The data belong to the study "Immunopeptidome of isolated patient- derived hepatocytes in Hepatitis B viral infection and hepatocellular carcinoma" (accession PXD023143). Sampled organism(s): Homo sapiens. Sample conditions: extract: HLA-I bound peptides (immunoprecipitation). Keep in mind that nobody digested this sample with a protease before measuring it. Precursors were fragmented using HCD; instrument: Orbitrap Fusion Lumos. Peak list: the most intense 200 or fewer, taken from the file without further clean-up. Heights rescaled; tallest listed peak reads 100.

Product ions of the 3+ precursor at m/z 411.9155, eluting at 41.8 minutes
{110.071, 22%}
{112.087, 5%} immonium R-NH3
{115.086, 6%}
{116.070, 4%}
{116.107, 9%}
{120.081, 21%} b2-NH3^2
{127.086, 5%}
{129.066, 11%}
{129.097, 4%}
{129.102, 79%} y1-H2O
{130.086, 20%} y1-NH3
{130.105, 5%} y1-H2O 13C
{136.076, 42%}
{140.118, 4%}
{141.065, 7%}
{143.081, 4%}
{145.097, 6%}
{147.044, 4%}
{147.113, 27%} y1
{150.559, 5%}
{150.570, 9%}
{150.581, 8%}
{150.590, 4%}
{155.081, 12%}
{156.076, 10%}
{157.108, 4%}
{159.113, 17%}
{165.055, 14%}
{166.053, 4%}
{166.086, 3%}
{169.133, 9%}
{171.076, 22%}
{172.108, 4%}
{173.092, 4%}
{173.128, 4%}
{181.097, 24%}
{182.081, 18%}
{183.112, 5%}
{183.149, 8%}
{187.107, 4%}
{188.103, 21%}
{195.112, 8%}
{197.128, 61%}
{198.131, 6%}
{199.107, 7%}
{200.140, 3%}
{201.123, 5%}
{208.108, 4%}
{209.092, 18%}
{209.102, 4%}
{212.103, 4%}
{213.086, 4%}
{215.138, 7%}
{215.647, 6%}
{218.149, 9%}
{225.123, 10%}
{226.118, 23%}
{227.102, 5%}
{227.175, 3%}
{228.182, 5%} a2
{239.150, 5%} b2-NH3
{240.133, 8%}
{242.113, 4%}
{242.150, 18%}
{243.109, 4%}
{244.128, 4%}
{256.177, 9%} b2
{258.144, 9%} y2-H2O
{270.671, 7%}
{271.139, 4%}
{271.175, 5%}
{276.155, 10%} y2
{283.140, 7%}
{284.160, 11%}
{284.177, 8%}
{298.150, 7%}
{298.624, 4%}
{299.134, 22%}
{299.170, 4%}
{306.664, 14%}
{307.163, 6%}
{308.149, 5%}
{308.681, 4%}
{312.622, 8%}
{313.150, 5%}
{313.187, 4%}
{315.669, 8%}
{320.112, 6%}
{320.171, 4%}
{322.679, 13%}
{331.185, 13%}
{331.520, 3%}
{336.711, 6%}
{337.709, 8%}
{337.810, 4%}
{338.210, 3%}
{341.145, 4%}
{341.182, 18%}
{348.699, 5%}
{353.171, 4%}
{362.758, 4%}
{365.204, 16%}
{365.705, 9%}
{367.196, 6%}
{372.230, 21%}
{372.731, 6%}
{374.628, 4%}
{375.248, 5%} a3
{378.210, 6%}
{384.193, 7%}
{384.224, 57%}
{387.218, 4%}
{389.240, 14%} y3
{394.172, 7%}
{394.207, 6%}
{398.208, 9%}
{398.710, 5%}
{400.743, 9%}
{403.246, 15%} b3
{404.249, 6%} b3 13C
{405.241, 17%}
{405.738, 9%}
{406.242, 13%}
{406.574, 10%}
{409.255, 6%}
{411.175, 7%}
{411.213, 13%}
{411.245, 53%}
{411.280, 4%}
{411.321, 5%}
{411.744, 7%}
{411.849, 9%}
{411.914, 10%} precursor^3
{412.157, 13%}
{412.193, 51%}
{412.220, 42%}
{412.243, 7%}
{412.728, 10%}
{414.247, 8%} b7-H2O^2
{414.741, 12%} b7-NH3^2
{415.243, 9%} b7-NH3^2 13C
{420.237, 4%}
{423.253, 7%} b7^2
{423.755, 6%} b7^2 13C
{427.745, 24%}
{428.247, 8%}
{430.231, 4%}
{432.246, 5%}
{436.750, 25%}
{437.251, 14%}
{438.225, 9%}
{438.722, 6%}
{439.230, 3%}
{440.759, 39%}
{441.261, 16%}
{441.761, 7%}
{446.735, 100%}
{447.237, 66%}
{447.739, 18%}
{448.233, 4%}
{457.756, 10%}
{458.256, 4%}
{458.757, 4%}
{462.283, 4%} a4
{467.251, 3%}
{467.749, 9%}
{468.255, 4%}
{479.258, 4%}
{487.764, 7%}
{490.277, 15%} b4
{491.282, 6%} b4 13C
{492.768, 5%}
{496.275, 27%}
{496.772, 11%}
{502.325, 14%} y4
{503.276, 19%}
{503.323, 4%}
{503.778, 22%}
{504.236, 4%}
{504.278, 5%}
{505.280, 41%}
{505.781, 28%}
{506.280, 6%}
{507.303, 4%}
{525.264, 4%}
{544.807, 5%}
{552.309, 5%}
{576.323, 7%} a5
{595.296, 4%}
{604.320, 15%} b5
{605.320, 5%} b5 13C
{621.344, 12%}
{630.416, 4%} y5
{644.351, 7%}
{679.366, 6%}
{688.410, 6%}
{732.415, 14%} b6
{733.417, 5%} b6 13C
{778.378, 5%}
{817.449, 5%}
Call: RVFSNKLLEK (high)
Modified residues: none | Molecular formula: C56H96N16O15 | Intensity explained: 17%